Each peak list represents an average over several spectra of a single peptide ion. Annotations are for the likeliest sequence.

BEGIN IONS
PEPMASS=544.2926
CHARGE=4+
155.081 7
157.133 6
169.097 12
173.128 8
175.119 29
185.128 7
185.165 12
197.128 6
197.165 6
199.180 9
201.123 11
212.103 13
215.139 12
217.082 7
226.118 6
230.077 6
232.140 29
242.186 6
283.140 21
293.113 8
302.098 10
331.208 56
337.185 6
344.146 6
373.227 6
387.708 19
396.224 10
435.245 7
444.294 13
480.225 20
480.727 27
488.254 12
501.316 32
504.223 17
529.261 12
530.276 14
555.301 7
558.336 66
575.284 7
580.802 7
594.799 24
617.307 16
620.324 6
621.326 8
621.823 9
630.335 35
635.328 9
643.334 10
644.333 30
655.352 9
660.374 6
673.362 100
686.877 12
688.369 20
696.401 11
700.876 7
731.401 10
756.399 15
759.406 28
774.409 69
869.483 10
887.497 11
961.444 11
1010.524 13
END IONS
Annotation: 175.119 [y1], 232.140 [y2], 331.208 [y3], 444.294 [y4], 501.316 [y5], 558.336 [y6], 673.362 [y7], 337.185 [y7^2+], 774.409 [y8], 387.708 [y8^2+], 242.186 [b2], 373.227 [b3], 488.254 [b4], 575.284 [b5], 688.369 [b6], 759.406 [b7], 887.497 [b8], 530.276 [b10^2+], 594.799 [b11^2+], 644.333 [b12^2+], 700.876 [b13^2+], 756.399 [y8-H2O], 869.483 [b8-H2O], 435.245 [b8-H2O^2+], 635.328 [b12-H2O^2+], 660.374 [a6], 731.401 [a7], 157.133 [int. IA-CO], 173.128 [int. SI-CO], 185.128 [int. IA], 197.128 [int. LT-H2O], 201.123 [int. SI], 215.139 [int. LT], 217.082 [int. TN[Deamidated]], 230.077 [int. N[Deamidated]GG], 302.098 [int. GDE], 344.146 [int. DEV]
Proposed peptide: KLMDSIAKGDEVLTN[Deamidated]GGLVGR, probability 99%
Mods: deamidation on N15
Elemental formula: C92H160N26O32S
Bond coverage: 18 of 20
Protein match: Sec translocon accessory complex subunit YajC (yajC, P0ADZ7)
Residues: 51-71
Organism: Escherichia coli

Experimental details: Material from Escherichia coli was analysed. Frag. method: HCD.